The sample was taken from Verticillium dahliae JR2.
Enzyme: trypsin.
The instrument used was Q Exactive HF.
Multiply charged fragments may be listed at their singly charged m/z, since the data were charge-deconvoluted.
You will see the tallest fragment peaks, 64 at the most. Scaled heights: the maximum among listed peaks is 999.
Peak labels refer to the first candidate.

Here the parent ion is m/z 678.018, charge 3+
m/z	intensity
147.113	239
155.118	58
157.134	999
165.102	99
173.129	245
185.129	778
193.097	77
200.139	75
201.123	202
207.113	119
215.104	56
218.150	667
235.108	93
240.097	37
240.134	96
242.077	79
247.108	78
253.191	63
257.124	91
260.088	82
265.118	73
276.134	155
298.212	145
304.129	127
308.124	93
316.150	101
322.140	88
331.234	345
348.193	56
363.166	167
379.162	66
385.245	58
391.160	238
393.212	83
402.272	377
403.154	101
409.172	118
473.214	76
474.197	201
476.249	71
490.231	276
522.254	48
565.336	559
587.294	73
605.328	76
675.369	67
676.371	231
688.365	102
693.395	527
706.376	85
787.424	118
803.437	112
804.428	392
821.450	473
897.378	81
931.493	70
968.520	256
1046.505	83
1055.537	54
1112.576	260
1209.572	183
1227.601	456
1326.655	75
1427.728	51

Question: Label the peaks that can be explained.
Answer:
147.11,y1
157.13,a2
185.13,b2
200.14,y2-18
201.12,y2-17
207.11,SF-28 internal
215.10,VD internal
218.15,y2
235.11,SF internal
242.08,DGS-18 internal
247.11,YT-18 internal
257.12,QQ internal
260.09,DGS internal
265.12,YT internal
276.13,FQ internal
298.21,b3
304.13,GYT-18 internal
308.12,SGY internal
316.15,TVD internal
322.14,GYT internal
331.23,y3
348.19,YAI internal
363.17,SFQ internal
385.25,b4
402.27,y4
409.17,SGYT internal
476.25,y8-17^2
565.34,y5
605.33,b6
676.37,y6-17
688.37,b7-18
693.40,y6
706.38,b7
804.43,y7-17
821.45,y7
968.52,y8
1046.51,b11-18
1112.58,y10
1227.60,y11
1326.66,y12
1427.73,y13

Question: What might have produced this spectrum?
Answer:
#1 ALLSGYTVDGSFQQYAIAK | 0.99

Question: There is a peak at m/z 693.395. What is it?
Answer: m/z 693.395 is y6: the last 6 residues (QYAIAK), charge 1+.